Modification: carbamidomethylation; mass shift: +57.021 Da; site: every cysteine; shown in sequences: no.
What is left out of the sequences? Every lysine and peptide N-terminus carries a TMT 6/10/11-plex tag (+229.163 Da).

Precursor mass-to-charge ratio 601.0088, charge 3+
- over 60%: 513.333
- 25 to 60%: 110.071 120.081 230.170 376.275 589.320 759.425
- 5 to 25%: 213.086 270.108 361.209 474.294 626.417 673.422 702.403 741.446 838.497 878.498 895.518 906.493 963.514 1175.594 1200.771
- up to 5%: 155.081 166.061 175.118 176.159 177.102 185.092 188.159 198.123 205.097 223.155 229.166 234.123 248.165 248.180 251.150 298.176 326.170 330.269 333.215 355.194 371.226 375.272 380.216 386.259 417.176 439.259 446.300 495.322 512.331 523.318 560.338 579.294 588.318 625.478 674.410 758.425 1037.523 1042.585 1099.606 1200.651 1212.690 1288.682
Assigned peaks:
y1 +K: 376.28
y2 +H: 513.33
y3 +I: 626.42
y4 +D: 741.45
y4^2: 371.23
y5 +P: 838.50
y6 +G: 895.52
y7 +F: 1042.59
y8 +G: 1099.61
y9 +L: 1212.69
b1 +M: 361.21
b2 +L: 474.29
b3 +D: 589.32
b4 +L: 702.40
b5 +G: 759.43
b6 +F: 906.49
b7 +G: 963.51
b9 +PD: 1175.59
b10 +I: 1288.68
y2-H2O: 495.32
y6-NH3: 878.50
y6-H2O^2: 439.26
a1: 333.22
a2: 446.30
a4: 674.41
GP internal: 155.08
GF-CO internal: 177.10
PD-CO internal: 185.09
GF internal: 205.10
PD internal: 213.09
IH-CO internal: 223.16
IH internal: 251.15
GPD internal: 270.11
PDI internal: 326.17
FGPD internal: 417.18
immonium H: 110.07
immonium F: 120.08
cleaved tag: 230.17
Peptide: MLDLGFGPDIHK 0.99
PTMs: only the fixed ones; Formula: C77[13C]8H135N17[15N]2O21S; Precursor mass error: +2.0 ppm; Bond coverage: 11 of 11; Order not shown by the fragments: none

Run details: Sample source (organism): Nematostella vectensis. Mesoglea decellularized with N-lauryl-sarcosinate and water washes; proteins solubilized in 1 M DTT at 90 °C, TCA precipitated, SP3 trypsin digestion, TMT10plex labelling pooled as TMT9plex, offline high pH RP fractionation, LC-MS/MS on Q Exactive. Sample conditions: material: decellularized mesoglea (extracellular matrix). Proteins were subjected to digestion with trypsin. Run on Q Exactive.